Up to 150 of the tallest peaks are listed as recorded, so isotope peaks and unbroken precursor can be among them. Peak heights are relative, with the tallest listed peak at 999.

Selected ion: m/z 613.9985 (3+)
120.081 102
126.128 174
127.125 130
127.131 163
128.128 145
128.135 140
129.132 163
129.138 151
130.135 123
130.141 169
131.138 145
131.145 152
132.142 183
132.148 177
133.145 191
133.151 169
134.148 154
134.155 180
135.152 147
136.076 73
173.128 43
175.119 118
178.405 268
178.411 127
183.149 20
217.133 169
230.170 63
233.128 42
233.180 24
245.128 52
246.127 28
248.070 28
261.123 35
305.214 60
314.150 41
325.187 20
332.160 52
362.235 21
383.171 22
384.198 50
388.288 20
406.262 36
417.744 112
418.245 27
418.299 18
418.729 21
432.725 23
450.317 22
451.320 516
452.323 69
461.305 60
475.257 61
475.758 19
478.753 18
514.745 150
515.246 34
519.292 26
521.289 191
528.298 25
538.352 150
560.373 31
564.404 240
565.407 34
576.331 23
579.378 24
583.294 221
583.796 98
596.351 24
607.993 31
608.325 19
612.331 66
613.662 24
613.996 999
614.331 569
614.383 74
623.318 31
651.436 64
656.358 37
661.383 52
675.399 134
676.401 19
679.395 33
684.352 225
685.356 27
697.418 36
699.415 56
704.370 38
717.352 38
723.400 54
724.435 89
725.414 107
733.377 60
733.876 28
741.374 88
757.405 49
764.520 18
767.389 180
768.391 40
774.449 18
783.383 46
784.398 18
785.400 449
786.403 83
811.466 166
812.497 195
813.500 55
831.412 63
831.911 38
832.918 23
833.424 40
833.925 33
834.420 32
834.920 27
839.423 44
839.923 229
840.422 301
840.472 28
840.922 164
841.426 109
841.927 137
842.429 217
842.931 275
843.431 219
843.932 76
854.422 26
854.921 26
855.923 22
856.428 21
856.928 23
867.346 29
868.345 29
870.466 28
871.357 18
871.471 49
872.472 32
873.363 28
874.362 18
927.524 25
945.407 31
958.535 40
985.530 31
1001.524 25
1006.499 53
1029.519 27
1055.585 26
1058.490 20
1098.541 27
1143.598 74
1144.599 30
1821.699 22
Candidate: (tmtpro)-TDYTPFSC(cam)LK(tmtpro)
Estimated confidence: confident
Alternatives: none
PTMs: a TMTpro tag on the N-terminus, carbamidomethylation on C8 and a TMTpro tag on K10
Theoretical neutral mass: 1838.9734 Da
Precursor error: +0.2 ppm
Bonds covered: 9 of 9
Order not shown by the fragments: none
Explained peaks: F immonium = 120.081, reporter ion = 126.128, reporter ion = 127.125, reporter ion = 127.131, reporter ion = 128.128, reporter ion = 128.135, reporter ion = 129.132, reporter ion = 129.138, reporter ion = 130.135, reporter ion = 130.141, reporter ion = 131.138, reporter ion = 131.145, reporter ion = 132.142, reporter ion = 132.148, reporter ion = 133.145, reporter ion = 133.151, reporter ion = 134.148, reporter ion = 134.155, reporter ion = 135.152, Y immonium = 136.076, intact tag = 305.214, internal-PFS-H2O = 314.150, internal-PFS = 332.160, b1 = 406.262, y1 = 451.320, y1 iso1 = 452.323, y6-H2O²⁺ = 519.292, b2 = 521.289, y6²⁺ = 528.298, y2 = 564.404, y2 iso1 = 565.407, p-H2O³⁺ = 607.993, p-H2O³⁺ iso1 = 608.325, p³⁺ = 613.996, p³⁺ iso1 = 614.331, a3 = 656.358, b3 = 684.352, b3 iso1 = 685.356, y3 = 724.435, a4 = 757.405, b4-H2O = 767.389, b4-H2O iso1 = 768.391, b4 = 785.400, b4 iso1 = 786.403, y4 = 811.466, y5 = 958.535, a6 = 1001.524, b6 = 1029.519, y6 = 1055.585, b7-H2O = 1098.541

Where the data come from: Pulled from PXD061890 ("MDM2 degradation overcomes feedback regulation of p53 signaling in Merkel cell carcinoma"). Organism(s): Homo sapiens. Proteolysis was carried out with trypsin. MS instrument: Orbitrap Fusion Lumos | fragmentation: HCD.